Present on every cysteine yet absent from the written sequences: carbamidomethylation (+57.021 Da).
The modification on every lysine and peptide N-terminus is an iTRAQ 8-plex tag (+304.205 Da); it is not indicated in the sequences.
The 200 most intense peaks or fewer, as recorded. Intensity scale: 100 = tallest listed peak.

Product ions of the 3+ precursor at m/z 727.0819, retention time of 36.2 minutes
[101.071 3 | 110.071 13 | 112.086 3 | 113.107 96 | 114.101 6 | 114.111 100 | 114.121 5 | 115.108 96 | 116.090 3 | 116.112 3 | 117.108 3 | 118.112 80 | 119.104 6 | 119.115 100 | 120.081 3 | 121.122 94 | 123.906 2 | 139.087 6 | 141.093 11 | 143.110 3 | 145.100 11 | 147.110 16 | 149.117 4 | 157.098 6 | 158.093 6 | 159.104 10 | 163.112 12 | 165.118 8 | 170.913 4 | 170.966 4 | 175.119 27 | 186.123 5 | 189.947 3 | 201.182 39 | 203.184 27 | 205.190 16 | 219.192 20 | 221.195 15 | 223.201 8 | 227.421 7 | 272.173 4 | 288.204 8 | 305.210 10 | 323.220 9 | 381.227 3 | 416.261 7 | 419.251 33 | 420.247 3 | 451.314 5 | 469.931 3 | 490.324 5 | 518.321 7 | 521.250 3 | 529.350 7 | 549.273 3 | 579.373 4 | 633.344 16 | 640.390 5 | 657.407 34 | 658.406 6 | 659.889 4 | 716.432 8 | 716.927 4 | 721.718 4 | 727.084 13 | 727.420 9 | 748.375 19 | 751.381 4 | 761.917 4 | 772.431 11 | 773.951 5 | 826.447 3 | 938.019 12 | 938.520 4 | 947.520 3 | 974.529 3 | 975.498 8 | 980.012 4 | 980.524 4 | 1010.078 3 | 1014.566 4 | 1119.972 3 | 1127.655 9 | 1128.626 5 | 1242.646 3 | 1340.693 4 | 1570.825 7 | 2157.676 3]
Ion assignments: 175.119 = y(1) +R | 288.204 = y(2) +L | 416.261 = y(3) +Q | 529.350 = y(4) +L | 657.407 = y(5) +Q | 772.431 = y(6) +D | 659.889 = y(8)++ +NK | 716.432 = y(9)++ +L | 773.951 = y(10)++ +D | 419.251 = b(1) +N | 518.321 = b(2) +V | 633.344 = b(3) +D | 748.375 = b(4) +D | 975.498 = b(6) +LN | 761.917 = b(8)++ +KD | 158.093 = y(1)-NH3 | 640.390 = y(5)-NH3 | 938.019 = b(11)-NH3++ | 490.324 = a(2) | 727.084 = precursor+++ | 101.071 = immonium Q | 112.086 = immonium R-NH3 | 305.210 = cleaved tag | 113.107 = reporter ion | 114.111 = reporter ion | 114.121 = reporter ion | 115.108 = reporter ion | 116.112 = reporter ion | 117.108 = reporter ion | 118.112 = reporter ion | 119.104 = reporter ion | 119.115 = reporter ion | 121.122 = reporter ion | 658.406 = y(5) 13C | 716.927 = y(9)++ 13C | 727.420 = precursor+++ 13C | 938.520 = b(11)-NH3++ 13C
Likeliest peptide: NVDDLNKDQLQLR
Estimated confidence: 99%
Calculated monoisotopic mass: 2178.2218 Da
Error: +0.9 ppm
Intensity explained: 70%
Backbone bonds with an ion: 12 of 12
Protein match: Nesprin-2 (SYNE2, A0A452F2C5)
Position in protein: 367-379
Neutral mass: 2178.224 Da

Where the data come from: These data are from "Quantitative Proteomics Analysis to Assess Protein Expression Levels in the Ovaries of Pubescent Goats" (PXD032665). Taxonomy: Capra hircus. Recorded for this sample: strain: Anhui white goat; material: ovary; itraq mix: prepubertal and pubertal ovaries. The peptides come from proteins digested with trypsin. Note that the instrument was Q Exactive HF.